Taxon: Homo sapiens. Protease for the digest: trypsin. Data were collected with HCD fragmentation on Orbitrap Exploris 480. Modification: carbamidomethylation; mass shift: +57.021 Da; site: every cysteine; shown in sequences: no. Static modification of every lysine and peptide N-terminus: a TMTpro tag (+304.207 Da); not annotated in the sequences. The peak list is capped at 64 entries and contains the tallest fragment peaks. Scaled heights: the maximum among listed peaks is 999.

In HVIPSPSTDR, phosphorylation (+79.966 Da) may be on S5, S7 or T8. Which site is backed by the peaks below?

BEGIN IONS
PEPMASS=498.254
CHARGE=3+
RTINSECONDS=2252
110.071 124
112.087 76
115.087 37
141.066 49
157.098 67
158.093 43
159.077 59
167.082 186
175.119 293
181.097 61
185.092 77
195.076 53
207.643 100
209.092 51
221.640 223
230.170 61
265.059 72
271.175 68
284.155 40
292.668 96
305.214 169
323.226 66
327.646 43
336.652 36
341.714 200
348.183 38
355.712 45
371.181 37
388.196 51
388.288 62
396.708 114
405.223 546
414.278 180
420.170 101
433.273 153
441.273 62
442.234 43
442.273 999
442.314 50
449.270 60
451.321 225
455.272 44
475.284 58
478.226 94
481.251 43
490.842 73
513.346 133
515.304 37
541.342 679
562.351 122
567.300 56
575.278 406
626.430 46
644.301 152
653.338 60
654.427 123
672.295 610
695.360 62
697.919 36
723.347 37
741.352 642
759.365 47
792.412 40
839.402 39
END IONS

The peptide is HVIPS[+79.9663]PSTDR; the site is S5. Checked against y4 at 478.226 and y5 at 575.278: S5 fits, no fit for S7. Localization to S5 is in line with y4 at 478.226 and y5 at 575.278; localization to T8 is not.

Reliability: high, 99%
Ion assignments: 110.071: immonium H, 112.087: immonium R-NH3, 157.098: internal PS-CO, 158.093: y1-NH3, 167.082: internal PS-H2O, 175.119: y1, 185.092: internal PS, 221.640: b1^2, 265.059: internal PS[+79.9663], 271.175: b2^2, 305.214: tag ion, 371.181: y7-H3PO4^2, 414.278: a1, 420.170: y7^2, 442.273: b1, 478.226: y4, 513.346: a2, 541.342: b2, 575.278: y5, 626.430: a3, 644.301: y6-H3PO4, 654.427: b3, 741.352: y7-H3PO4